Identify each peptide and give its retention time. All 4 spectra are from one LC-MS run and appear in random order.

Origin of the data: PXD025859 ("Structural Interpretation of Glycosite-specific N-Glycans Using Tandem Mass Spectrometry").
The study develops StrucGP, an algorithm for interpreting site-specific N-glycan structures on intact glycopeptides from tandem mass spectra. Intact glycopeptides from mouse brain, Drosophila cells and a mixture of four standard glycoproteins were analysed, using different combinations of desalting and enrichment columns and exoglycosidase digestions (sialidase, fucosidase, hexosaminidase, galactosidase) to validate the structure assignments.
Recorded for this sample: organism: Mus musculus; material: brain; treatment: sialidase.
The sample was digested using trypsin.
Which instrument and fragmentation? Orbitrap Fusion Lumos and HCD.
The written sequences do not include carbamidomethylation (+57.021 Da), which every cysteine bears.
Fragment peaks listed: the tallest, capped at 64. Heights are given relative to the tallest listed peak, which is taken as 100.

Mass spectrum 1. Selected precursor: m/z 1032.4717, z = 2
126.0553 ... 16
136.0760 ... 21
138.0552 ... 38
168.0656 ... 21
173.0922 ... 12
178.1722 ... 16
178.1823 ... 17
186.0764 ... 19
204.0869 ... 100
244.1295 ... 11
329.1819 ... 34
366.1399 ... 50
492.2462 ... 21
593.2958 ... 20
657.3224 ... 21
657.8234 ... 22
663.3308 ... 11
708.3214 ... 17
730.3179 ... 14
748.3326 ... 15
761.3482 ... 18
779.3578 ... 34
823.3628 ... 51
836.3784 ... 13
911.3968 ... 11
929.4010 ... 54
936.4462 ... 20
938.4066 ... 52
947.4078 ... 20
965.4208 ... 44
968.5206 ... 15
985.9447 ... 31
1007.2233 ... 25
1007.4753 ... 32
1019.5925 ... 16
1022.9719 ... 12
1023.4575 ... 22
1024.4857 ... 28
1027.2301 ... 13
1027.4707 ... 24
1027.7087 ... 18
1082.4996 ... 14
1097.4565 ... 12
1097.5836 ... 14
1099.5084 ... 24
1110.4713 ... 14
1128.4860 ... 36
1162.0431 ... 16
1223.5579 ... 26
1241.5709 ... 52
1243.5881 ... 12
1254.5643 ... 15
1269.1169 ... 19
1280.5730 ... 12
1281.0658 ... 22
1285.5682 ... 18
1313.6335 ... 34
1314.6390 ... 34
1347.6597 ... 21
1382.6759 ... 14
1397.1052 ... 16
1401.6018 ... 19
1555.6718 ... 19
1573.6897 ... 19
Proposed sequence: SIQYTDAGEYICTASNTIG - confident, 99%
Peak labels:
663.3308  y7+
823.3628  y8+
936.4462  y9+
1099.5084  y10+
1285.5682  y12+
329.1819  b3+
492.2462  b4+
593.2958  b5+
708.3214  b6+
779.3578  b7+
836.3784  b8+
965.4208  b9+
1128.4860  b10+
1241.5709  b11+
1401.6018  b12+
1573.6897  b14+
761.3482  b7-H2O+
947.4078  b9-H2O+
1110.4713  b10-H2O+
1223.5579  b11-H2O+
1555.6718  b14-H2O+
1023.4575  prec-H2O++
136.0760  Y immonium
Elution time: 78.9 minutes

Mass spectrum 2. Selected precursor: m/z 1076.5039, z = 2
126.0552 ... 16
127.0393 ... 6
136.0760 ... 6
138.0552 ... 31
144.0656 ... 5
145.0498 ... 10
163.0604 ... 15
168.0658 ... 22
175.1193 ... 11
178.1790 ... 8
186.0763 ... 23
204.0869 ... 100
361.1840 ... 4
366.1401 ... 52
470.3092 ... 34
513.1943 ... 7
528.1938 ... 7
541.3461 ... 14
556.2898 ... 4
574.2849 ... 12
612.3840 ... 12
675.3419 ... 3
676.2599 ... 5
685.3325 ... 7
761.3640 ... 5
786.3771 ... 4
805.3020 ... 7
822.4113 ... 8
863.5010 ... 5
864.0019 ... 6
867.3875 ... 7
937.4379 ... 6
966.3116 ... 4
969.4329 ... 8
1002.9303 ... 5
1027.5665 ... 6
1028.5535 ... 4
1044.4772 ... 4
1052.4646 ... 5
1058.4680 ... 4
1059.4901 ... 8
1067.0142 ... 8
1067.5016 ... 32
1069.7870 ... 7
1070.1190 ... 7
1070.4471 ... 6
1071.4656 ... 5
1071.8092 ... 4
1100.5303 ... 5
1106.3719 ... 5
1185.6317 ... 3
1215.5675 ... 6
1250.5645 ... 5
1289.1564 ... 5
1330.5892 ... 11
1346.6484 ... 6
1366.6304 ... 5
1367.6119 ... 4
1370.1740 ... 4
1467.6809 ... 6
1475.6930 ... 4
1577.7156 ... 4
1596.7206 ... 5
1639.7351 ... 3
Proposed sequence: LTGFHETSNIN(deam)DFSAGVAN(deam)R - confident, 99%
Peak labels:
175.1193  y1+
361.1840  y3+
675.3419  y7+
822.4113  y8+
937.4379  y9+
1052.4646  y10+
1366.6304  y13+
1467.6809  y14+
1596.7206  y15+
867.3875  y16++
969.4329  y18++
556.2898  b5+
685.3325  b6+
786.3771  b7+
1100.5303  b10+
1215.5675  b11+
1330.5892  b12+
1067.5016  prec-H2O++
Elution time: 61.9 minutes

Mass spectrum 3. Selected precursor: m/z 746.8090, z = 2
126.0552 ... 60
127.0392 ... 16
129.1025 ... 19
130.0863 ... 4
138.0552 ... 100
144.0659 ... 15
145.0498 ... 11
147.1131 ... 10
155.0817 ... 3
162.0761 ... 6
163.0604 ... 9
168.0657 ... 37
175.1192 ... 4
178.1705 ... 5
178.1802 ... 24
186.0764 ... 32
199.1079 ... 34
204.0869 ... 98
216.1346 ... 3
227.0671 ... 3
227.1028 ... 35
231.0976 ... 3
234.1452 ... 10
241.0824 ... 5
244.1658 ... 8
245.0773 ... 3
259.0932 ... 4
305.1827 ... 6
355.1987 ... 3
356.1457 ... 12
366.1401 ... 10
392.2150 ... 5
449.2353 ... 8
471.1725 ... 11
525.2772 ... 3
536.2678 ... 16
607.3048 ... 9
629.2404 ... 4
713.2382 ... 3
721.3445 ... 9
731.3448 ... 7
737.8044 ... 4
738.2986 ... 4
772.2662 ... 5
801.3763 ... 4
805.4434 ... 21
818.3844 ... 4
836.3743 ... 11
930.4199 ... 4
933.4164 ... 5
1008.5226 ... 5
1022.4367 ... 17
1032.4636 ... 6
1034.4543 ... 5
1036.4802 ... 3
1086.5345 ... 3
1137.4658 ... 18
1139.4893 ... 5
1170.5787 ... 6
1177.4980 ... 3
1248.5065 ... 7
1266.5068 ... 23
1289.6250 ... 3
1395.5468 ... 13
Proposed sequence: PEEDGEDNASGSASK - confident, 99%
Peak labels:
147.1131  y1+
234.1452  y2+
305.1827  y3+
392.2150  y4+
449.2353  y5+
536.2678  y6+
607.3048  y7+
721.3445  y8+
836.3743  y9+
1022.4367  y11+
1137.4658  y12+
1266.5068  y13+
1395.5468  y14+
227.1028  b2+
356.1457  b3+
471.1725  b4+
772.2662  b7+
129.1025  y1-H2O+
130.0863  y1-NH3+
216.1346  y2-H2O+
1248.5065  y13-H2O+
199.1079  a2+
737.8044  prec-H2O++
738.2986  prec-NH3++
Elution time: 18.5 minutes

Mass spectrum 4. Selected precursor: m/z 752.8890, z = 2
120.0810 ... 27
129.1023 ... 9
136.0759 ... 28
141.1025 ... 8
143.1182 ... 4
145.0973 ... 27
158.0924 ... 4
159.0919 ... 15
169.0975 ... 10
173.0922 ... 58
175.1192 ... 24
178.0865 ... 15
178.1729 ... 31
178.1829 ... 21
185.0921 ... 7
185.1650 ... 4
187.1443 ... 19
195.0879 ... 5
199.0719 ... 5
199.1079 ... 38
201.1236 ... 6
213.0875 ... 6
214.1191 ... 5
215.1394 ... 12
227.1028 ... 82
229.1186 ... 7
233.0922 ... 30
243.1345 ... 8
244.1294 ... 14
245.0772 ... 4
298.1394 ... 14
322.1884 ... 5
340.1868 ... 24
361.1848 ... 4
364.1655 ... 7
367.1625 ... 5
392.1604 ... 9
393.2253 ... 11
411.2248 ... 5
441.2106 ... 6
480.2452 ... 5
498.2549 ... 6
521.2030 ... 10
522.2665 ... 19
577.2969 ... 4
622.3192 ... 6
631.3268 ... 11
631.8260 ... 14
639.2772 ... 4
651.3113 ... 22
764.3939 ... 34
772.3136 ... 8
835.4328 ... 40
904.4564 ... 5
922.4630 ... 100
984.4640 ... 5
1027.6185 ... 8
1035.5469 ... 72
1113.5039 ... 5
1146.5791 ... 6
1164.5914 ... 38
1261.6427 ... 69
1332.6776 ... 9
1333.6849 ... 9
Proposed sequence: TAAPELSALEEAFR - confident, 99%
Peak labels:
175.1192  y1+
322.1884  y2+
393.2253  y3+
522.2665  y4+
651.3113  y5+
764.3939  y6+
835.4328  y7+
922.4630  y8+
1035.5469  y9+
1164.5914  y10+
1261.6427  y11+
631.3268  y11++
1332.6776  y12+
173.0922  b2+
244.1294  b3+
158.0924  y1-NH3+
904.4564  y8-H2O+
1146.5791  y10-H2O+
622.3192  y11-H2O++
145.0973  a2+
141.1025  internal AP-CO
169.0975  internal AP
199.1079  internal PE-CO
201.1236  internal LS
215.1394  internal EL-CO
227.1028  internal PE
243.1345  internal EL
298.1394  internal APE
340.1868  internal PEL
411.2248  internal APEL
498.2549  internal PELSA
120.0810  F immonium
631.8260  y11++ iso1
1333.6849  y12+ iso1
Elution time: 84.0 minutes